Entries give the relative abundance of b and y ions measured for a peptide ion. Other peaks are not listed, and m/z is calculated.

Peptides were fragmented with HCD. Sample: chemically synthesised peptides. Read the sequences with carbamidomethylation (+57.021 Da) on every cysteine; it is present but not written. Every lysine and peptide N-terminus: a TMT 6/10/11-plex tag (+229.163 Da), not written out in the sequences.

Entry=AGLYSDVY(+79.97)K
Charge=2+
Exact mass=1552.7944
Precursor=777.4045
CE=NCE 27
# Mass	Abund	ion
301.207	480	b1
358.229	160	b2
376.276	230	y1
471.313	589	b3
619.305	210	y2
634.376	529	b4
718.374	999	y3
721.408	220	b5
833.401	230	y4
836.435	949	b6
920.433	500	y5
935.504	140	b7
1083.496	330	y6
1178.533	70	b8
1196.580	120	y7
1253.602	250	y8

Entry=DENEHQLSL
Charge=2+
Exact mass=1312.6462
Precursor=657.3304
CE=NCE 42
# Mass	Abund	ion
110.071	839	imm. H
132.102	20	y1
219.134	50	y2
345.197	100	b1
427.696	390	b5 2+
474.240	130	b2
491.725	250	b6 2+
588.283	330	b3
717.325	999	b4
854.384	170	b5

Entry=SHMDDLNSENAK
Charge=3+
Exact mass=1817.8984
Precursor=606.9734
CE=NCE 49
# Mass	Abund	ion
227.634	230	b2 2+
293.154	40	b3 2+
317.202	410	b1
350.668	549	b4 2+
376.276	400	y1
408.181	579	b5 2+
447.313	250	y2
454.261	999	b2
561.356	160	y3
585.302	70	b3
690.398	30	y4
700.329	190	b4
777.430	30	y5
815.356	360	b5
928.440	10	b6

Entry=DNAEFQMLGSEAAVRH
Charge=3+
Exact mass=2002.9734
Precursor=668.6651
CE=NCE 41
# Mass	Abund	ion
156.077	200	y1
312.178	50	y2
345.197	50	b1
411.246	30	y3
459.240	180	b2
482.283	60	y4
530.277	330	b3
553.320	130	y5
659.320	999	b4
682.363	40	y6
769.395	50	y7
806.388	240	b5
826.417	250	y8
934.447	260	b6
939.501	80	y9
1065.487	30	b7
1070.541	30	y10

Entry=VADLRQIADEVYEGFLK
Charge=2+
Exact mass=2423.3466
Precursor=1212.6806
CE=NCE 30
# Mass	Abund	ion
376.276	60	y1
489.360	20	y2
515.303	30	b3
693.450	40	y4
955.533	150	y14 2+
985.556	10	y6
1084.624	20	y7
1211.695	70	b9
1213.667	999	y8
1731.911	10	b13

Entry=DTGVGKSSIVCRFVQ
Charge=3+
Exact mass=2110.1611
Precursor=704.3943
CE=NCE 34
# Mass	Abund	ion
147.076	619	y1
246.145	190	y2
345.197	879	b1
393.213	30	y3
446.245	200	b2
503.266	270	b3
508.811	410	b6 2+
549.314	110	y4
552.327	300	b7 2+
595.843	579	b8 2+
602.335	260	b4
652.385	959	b9 2+
659.356	90	b5
701.919	999	b10 2+
709.345	180	y5
726.913	60	y10 2+
755.424	270	y11 2+
781.934	220	b11 2+
804.958	90	y12 2+
808.413	190	y6
833.469	270	y13 2+
859.985	40	b12 2+
883.993	609	y14 2+
921.497	120	y7
933.519	160	b13 2+
983.053	80	b14 2+
1008.530	120	y8
1095.562	200	y9

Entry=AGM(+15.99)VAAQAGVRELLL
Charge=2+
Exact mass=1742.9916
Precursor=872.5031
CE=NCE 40
# Mass	Abund	ion
132.102	64	y1
245.186	150	y2
301.207	999	b1
358.229	763	b2
358.270	43	y3
505.264	258	b3
604.333	129	b4
643.414	150	y5
675.370	193	b5
742.482	75	y6
746.407	129	b6
799.504	226	y7
870.541	215	y8
874.465	118	b7
945.503	43	b8
998.599	172	y9
1002.524	75	b9
1069.636	322	y10
1140.674	473	y11
1239.742	322	y12

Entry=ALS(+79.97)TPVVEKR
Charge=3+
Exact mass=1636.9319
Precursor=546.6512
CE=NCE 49
# Mass	Abund	ion
175.119	999	y1
266.692	310	y2 2+
301.207	979	b1
380.748	40	y4 2+
414.291	360	b2
478.808	120	y6 2+
532.377	170	y2
661.419	50	y3
760.488	60	y4
859.556	40	y5
956.609	170	y6

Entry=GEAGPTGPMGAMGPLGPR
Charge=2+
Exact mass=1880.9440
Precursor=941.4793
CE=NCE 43
# Mass	Abund	ion
175.119	110	y1
272.172	120	y2
287.192	350	b1
329.193	150	y3
416.234	999	b2
428.229	20	y9 2+
442.277	20	y4
487.271	420	b3
539.330	120	y5
544.293	490	b4
596.352	180	y6
641.346	50	b5
727.392	100	y7
742.393	140	b6
798.429	80	y8
799.415	320	b7
855.451	120	y9
896.468	20	b8
986.491	50	y10
1027.508	60	b9
1083.544	140	y11
1084.529	120	b10
1140.565	150	y12
1155.567	80	b11
1241.613	50	y13
1286.607	30	b12
1338.666	80	y14
1343.629	30	b13
1395.687	80	y15
1466.724	80	y16
1707.840	20	b17

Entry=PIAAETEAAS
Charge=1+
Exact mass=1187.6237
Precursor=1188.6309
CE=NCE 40
# Mass	Abund	ion
327.223	130	b1
440.307	999	b2
511.344	889	b3
582.381	390	b4
711.424	290	b5
812.472	100	b6
941.514	70	b7
1012.551	10	b8

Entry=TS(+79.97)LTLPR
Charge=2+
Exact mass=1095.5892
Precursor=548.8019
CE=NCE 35
# Mass	Abund	ion
175.119	380	y1
272.172	999	y2
331.218	170	b1
385.256	340	y3
486.303	240	y4
498.216	130	b2
599.388	400	y5
611.300	30	b3
712.348	40	b4
825.432	60	b5